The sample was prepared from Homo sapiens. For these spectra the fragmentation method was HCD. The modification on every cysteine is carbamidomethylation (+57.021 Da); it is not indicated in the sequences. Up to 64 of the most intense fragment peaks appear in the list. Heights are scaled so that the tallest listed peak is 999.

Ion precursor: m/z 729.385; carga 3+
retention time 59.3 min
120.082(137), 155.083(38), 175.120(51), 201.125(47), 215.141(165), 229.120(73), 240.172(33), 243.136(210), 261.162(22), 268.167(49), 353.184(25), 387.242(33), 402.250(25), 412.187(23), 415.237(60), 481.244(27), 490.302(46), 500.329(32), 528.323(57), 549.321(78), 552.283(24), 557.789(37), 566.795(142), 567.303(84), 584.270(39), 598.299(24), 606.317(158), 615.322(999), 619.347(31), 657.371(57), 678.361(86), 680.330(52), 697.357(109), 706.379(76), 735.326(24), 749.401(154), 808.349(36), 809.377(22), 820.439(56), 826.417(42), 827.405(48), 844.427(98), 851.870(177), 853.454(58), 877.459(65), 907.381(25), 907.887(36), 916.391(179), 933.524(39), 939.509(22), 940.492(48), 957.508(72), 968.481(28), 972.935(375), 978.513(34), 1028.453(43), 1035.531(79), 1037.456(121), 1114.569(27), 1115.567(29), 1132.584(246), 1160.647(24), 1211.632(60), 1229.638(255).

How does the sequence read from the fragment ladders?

The precursor, m/z 729.385 with charge state 3+, has neutral mass 2185.133 Da.

The y ions, taken from the C-terminus, build up from water plus a proton (19.018):
y1 175.120: +156.102 = R
y3 402.250: +227.130 = tentatively A + R, or L/I + N, or Q + V, order unknown
y4 549.321: +147.071 = F
y5 678.361: +129.040 = E
y6 749.401: +71.040 = A
y7 877.459: +128.058 = Q
y8 978.513: +101.054 = T
y9 1035.531: +57.018 = G
y10 1132.584: +97.053 = P
y11 1229.638: +97.054 = P
Between the last y ion and the whole peptide (MH+): 956.50 = a gap (residues unknown)

b ions: N-terminus first, starting mass one proton (1.007):
b2 229.120: +228.113 = tentatively D + L/I, or E + V, or M + P, order unknown
b 584.270: +355.150 = a gap (residues unknown)
b 697.357: +113.087 = L/I
b 844.427: +147.070 = F
b 957.508: +113.081 = L/I

Putting the steps together: (228.113 Da)(355.150 Da)LFLPPGTQAEF(227.130 Da)R. This is not a full sequence. Leu and Ile weigh the same, so both are written L.

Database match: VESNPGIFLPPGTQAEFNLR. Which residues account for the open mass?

228.113 Da is VE, whose residues add up to 228.111.
355.150 Da is SNPG, whose residues add up to 355.149.
227.130 Da is NL, whose residues add up to 227.127.
The whole peptide comes to 2185.117 Da, against 2185.133 measured.

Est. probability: 0.99
Ion assignments:
ion	m/z
y1	175.120
y3	402.250
y4	549.321
y5	678.361
y6	749.401
y7	877.459
y8	978.513
y9	1035.531
y10	1132.584
y10++	566.795
y11	1229.638
y11++	615.322
b2	229.120
b6	584.270
b7	697.357
b8	844.427
b9	957.508
y8-NH3++	481.244
y10-H2O	1114.569
y10-NH3	1115.567
y10-H2O++	557.789
y11-H2O	1211.632
y11-H2O++	606.317
b4-H2O	412.187
b7-NH3	680.330
b8-H2O	826.417
b8-NH3	827.405
b9-H2O	939.509
b9-NH3	940.492
a2	201.125
internal-PG	155.083
internal-IF	261.162
internal-PGI	268.167
internal-PPGT	353.184
internal-PGIF	415.237
internal-PGIFL	528.323
internal-PPGTQA	552.283
F immonium	120.082